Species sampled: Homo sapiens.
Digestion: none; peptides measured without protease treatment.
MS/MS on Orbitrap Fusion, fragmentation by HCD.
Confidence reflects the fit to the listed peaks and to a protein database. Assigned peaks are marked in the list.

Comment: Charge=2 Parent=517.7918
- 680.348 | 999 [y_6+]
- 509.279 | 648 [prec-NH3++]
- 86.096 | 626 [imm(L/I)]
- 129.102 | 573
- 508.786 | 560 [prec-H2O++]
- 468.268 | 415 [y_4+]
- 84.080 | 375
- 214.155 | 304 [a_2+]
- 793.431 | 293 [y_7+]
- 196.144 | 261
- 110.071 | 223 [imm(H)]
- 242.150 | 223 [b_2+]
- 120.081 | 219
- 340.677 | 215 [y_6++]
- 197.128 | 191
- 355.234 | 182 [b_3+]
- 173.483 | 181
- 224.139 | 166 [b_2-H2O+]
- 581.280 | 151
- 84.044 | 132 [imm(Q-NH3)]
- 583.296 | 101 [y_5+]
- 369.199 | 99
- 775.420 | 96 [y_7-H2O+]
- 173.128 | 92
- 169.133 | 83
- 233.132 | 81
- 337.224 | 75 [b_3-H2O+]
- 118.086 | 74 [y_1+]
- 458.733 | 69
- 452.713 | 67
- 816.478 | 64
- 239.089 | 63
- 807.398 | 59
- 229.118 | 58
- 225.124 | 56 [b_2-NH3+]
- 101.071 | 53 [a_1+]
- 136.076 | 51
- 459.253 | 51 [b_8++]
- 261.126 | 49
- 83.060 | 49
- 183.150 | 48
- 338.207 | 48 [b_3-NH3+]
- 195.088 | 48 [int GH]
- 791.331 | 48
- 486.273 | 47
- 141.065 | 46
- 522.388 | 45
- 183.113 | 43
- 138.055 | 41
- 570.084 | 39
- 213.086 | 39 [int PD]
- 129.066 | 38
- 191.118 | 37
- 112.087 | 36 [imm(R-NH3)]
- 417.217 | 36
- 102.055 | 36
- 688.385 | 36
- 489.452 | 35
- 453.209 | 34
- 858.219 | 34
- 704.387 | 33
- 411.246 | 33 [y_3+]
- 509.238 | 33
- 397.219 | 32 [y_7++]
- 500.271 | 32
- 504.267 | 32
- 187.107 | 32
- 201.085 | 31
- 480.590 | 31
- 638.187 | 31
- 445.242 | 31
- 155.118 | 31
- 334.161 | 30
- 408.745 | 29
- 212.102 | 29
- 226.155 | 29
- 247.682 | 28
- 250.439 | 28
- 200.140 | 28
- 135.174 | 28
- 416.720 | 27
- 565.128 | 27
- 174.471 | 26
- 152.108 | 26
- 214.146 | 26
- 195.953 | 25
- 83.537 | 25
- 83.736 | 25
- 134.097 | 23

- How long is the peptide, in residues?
  9 residues in total.

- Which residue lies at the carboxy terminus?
  The residue is valine (V).

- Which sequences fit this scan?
  QLLPDGHRV [high]

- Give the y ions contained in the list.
  y1, y3, y4, y5, y6 and y7.

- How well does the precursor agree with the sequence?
  From the calculated m/z, 517.7907, an error of +2.1 ppm follows.

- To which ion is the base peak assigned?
  m/z 680.348 is identified as y_6+, representing the last 6 residues (PDGHRV), charge 1+.